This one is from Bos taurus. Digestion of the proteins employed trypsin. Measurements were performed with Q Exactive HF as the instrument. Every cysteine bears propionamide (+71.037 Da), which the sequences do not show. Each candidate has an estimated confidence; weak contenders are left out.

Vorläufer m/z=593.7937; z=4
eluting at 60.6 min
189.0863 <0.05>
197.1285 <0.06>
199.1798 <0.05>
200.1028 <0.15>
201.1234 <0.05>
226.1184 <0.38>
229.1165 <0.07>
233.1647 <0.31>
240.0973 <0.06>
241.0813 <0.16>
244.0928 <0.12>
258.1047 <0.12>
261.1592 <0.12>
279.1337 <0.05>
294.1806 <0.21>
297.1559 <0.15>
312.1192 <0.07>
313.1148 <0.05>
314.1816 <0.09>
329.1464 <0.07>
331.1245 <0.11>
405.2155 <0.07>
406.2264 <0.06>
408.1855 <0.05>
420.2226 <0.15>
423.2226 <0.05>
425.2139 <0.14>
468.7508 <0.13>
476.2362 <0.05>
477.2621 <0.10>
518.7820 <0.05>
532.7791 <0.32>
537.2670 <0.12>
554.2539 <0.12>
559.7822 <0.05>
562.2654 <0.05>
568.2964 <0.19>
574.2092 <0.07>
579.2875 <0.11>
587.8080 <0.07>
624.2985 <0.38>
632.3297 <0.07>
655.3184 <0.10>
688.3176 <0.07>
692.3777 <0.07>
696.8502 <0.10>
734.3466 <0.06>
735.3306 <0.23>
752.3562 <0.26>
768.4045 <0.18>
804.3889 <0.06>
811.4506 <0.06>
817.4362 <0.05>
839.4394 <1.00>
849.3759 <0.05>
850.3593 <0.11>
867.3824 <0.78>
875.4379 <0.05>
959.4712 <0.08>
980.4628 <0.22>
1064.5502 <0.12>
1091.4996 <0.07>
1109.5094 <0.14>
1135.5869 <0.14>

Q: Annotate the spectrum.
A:
  294.1806 y2
  423.2226 y3
  537.2670 y4
  624.2985 y5
  752.3562 y6
  867.3824 y7
  980.4628 y8
  1109.5094 y9
  261.1592 b2
  655.3184 b5
  768.4045 b6
  839.4394 b7
  420.2226 b7 2+
  468.7508 b8 2+
  1064.5502 b9
  532.7791 b9 2+
  1135.5869 b10
  568.2964 b10 2+
  632.3297 b11 2+
  696.8502 b12 2+
  405.2155 y3-H2O
  734.3466 y6-H2O
  735.3306 y6-NH3
  849.3759 y7-H2O
  850.3593 y7-NH3
  1091.4996 y9-H2O
  559.7822 b10-NH3 2+
  233.1647 a2
  200.1028 int QA
  201.1234 int ID-CO
  226.1184 int PQ
  229.1165 int ID
  244.0928 int DQ
  297.1559 int APQ
  313.1148 int DQS-H2O
  329.1464 int AQE
  331.1245 int DQS
  425.2139 int PQAQ
  554.2539 int PQAQE

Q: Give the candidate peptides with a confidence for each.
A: FLQEHLAPQAQEIDQSNEFK - high, 99%

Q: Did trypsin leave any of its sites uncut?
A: Missed cleavages: none.

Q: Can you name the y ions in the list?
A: y2, y3, y4, y5, y6, y7, y8 and y9.

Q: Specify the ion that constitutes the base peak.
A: The ion at m/z 839.4394 is b7, corresponding to the first 7 residues (FLQEHLA), charge 1+.